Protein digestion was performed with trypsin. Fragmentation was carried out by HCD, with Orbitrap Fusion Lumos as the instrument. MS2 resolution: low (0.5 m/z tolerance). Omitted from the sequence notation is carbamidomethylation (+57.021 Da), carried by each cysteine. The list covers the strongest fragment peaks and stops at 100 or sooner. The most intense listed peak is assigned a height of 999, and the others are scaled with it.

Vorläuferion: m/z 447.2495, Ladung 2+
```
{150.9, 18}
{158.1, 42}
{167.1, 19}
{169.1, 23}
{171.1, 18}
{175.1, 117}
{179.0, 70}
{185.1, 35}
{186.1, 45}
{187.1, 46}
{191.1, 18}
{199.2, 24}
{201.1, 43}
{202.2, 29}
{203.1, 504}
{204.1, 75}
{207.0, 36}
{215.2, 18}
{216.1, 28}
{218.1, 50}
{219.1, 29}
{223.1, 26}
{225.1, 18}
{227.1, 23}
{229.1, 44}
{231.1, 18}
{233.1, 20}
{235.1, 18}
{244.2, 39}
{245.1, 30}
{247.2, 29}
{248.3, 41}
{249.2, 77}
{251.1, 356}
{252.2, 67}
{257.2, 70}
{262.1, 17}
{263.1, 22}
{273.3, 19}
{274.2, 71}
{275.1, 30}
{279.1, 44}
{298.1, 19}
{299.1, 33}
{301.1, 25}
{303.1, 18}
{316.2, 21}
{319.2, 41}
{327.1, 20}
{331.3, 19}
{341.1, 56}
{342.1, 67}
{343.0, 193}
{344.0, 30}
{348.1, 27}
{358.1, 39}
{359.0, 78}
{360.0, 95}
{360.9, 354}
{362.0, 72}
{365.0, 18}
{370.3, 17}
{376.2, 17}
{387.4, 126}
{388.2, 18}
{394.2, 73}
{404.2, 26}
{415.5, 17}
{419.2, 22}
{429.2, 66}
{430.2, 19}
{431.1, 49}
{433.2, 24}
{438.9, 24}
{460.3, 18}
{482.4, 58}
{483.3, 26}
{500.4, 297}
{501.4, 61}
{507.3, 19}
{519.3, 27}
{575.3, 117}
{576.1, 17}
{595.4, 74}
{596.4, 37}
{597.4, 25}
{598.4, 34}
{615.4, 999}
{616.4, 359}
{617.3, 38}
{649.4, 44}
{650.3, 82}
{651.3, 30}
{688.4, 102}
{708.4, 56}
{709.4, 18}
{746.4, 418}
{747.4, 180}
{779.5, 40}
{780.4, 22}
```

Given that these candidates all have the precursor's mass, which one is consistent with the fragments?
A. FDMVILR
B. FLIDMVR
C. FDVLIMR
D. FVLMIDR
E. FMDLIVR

Candidate E, FMDLIVR. Match counts for b and y ions: 7 for A, 3 for B, 6 for C, 4 for D and 10 for E.

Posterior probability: 99%
Labelled peaks: 175.1 (y1 +R) | 274.2 (y2 +V) | 387.4 (y3 +I) | 500.4 (y4 +L) | 615.4 (y5 +D) | 746.4 (y6 +M) | 279.1 (b2 +FM) | 394.2 (b3 +D) | 158.1 (y1-NH3) | 257.2 (y2-NH3) | 598.4 (y5-NH3) | 251.1 (a2) | 388.2 (y3+i) | 501.4 (y4+i) | 616.4 (y5+i) | 747.4 (y6+i)